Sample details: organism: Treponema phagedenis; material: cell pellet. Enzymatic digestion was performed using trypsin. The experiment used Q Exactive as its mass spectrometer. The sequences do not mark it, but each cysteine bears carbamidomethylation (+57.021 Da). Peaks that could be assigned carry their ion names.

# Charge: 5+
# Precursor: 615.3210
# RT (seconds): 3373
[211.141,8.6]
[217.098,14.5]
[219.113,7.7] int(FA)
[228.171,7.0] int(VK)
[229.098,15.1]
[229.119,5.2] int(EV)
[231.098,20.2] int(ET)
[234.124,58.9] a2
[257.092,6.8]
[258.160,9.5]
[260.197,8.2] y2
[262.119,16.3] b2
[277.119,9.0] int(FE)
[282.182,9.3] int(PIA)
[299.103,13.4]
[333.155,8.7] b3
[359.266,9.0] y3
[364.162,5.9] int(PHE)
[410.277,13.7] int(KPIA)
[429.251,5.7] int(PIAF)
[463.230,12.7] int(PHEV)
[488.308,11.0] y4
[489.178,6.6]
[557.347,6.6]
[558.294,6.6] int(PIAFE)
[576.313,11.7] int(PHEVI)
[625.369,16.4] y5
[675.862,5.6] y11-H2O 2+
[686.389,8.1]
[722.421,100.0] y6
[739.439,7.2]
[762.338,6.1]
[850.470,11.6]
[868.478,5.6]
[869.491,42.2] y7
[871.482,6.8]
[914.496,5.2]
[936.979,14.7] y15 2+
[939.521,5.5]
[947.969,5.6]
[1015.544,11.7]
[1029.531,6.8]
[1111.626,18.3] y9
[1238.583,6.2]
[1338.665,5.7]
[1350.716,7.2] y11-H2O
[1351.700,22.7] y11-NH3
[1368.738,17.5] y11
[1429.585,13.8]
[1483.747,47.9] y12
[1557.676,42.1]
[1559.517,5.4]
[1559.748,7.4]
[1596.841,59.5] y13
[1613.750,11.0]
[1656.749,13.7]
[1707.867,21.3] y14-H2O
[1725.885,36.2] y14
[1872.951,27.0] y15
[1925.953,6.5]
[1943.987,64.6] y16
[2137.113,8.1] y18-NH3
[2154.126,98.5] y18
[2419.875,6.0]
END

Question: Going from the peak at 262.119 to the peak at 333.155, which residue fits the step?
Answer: Peak-to-peak difference 71.036; matches alanine (A), residue mass 71.037.

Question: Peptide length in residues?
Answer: It contains 26 residues.

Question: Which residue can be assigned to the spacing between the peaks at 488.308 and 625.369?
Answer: Difference 137.061, in line with histidine (H) (residue mass 137.059).

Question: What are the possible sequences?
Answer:
1) NFAETEVKPIAFELDQENKFPHEVIK: 99%

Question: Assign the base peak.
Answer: m/z 722.421 is y6: the last 6 residues (PHEVIK), charge 1+.

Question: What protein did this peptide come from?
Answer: Cyclohex-1-ene-1-carbonyl-CoA dehydrogenase (FUT82_13575, A0A0B7GZ80, Treponema phagedenis), residues 18 to 43.

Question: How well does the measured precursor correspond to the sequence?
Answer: The m/z calculates to 615.3194, so the error is +2.7 ppm.

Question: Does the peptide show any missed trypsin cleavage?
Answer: 1, after K19.